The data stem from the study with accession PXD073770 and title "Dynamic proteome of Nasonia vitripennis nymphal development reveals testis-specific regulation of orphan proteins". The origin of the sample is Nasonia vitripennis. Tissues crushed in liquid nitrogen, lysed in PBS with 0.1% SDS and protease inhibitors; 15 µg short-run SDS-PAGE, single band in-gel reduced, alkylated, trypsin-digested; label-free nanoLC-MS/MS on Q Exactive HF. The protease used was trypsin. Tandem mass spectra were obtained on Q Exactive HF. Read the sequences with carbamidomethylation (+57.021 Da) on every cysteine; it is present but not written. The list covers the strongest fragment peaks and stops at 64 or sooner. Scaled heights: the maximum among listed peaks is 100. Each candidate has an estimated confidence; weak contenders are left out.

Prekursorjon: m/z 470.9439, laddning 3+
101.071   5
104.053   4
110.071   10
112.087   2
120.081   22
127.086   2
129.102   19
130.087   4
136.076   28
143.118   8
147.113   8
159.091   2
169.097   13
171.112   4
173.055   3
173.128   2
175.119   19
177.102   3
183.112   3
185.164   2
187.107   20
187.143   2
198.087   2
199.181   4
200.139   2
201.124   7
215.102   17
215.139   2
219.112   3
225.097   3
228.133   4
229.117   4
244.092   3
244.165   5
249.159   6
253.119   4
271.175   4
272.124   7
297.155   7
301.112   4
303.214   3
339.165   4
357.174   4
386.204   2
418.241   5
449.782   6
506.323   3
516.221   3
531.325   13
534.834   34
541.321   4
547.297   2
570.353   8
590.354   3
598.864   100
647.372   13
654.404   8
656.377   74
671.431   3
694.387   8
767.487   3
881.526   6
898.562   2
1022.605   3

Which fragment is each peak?
112.087: imm. R-NH3
143.118: internal GI-CO
171.112: internal GI
173.055: internal DG
175.119: y1
187.107: a2
200.139: internal IN-CO
215.102: b2
228.133: internal IN
244.092: internal DGA
272.124: b3
301.112: internal DGAG
449.782: y7 2+
506.323: y8 2+
534.834: y9 2+
541.321: y4-NH3
570.353: y10 2+
590.354: y11-NH3 2+
598.864: y11 2+
647.372: y12-H2O 2+
654.404: y5-NH3
656.377: y12 2+
671.431: y5
767.487: y6-NH3
881.526: y7-NH3
898.562: y7

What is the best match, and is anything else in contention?
VDGAGINIINLRR
How sure: 99%

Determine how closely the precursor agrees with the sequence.
Calculated m/z 470.9440 implies an error of -0.3 ppm.